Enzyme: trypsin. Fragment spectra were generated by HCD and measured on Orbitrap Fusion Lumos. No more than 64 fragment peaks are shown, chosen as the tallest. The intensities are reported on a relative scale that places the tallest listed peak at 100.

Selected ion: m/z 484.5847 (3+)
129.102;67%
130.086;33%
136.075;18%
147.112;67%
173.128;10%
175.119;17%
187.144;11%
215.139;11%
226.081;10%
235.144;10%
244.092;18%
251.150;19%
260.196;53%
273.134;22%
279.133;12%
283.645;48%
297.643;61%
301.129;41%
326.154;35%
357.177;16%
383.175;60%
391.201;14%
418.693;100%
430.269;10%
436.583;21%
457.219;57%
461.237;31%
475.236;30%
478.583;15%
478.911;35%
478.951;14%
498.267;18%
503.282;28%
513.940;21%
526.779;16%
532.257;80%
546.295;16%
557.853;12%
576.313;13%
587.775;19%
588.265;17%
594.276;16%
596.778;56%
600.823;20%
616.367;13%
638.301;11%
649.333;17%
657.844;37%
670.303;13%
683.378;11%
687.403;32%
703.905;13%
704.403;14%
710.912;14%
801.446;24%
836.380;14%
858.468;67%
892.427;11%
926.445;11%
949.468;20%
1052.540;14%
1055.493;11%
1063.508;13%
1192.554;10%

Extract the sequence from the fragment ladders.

Precursor at m/z 484.5847 and 3+, hence neutral mass 1450.732 Da.

y series from the C-terminal end, starting value H2O + H+ (19.018):
y1 147.112: +128.094 = K
y2 260.196: +113.084 = L/I
y4 503.282: +243.086 = a gap consistent with D + Q, or E + N, or G + W
y5 616.367: +113.085 = L/I
y6 687.403: +71.036 = A
y7 801.446: +114.043 = N
y8 858.468: +57.022 = G
y10 1052.540: +194.072 = a gap consistent with G + H
How far from the last y ion to MH+? 399.20 = a gap that this step does not resolve

b series read N-terminus first; origin at a proton (1.007):
b2 301.129: +300.122 = a gap consistent with H + Y, or N + W
b 457.219: +156.090 = a gap consistent with R, or G + V
b 594.276: +137.057 = H
b 836.380: +242.104 = a gap consistent with N + Q
b 949.468: +113.088 = L/I
b 1063.508: +114.040 = N
b 1192.554: +129.046 = E
From: last b ion; to: whole peptide (MH+ - H2O); difference: 241.17 = a gap consistent with K + L/I

b 301.129 plus y 1052.540 differs from the neutral mass plus two protons by 99.08 = V
b 457.219 plus y 1052.540 differs from the neutral mass plus two protons by 57.01 = G

Sequence with mass gaps: (300.122 Da)VGHGNALNELK. Mass does not tell L from I, so L stands for either.

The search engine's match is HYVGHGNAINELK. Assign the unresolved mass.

- HY: calculated 300.122, observed 300.122
The peptide's calculated mass is 1450.732 Da.

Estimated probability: 99%
Fragment assignments:
  147.112 y1
  260.196 y2
  503.282 y4
  616.367 y5
  687.403 y6
  801.446 y7
  858.468 y8
  498.267 y9++
  1052.540 y10
  526.779 y10++
  576.313 y11++
  657.844 y12++
  301.129 b2
  457.219 b4
  594.276 b5
  297.643 b5++
  326.154 b6++
  383.175 b7++
  836.380 b8
  418.693 b8++
  949.468 b9
  475.236 b9++
  1063.508 b10
  532.257 b10++
  1192.554 b11
  596.778 b11++
  129.102 y1-H2O
  130.086 y1-NH3
  649.333 y12-NH3++
  587.775 b11-H2O++
  588.265 b11-NH3++
  273.134 a2
  478.583 parent-H2O+++
  478.911 parent-NH3+++
  226.081 internal NE-H2O
  244.092 internal NE
  357.177 internal INE
  136.075 imm. Y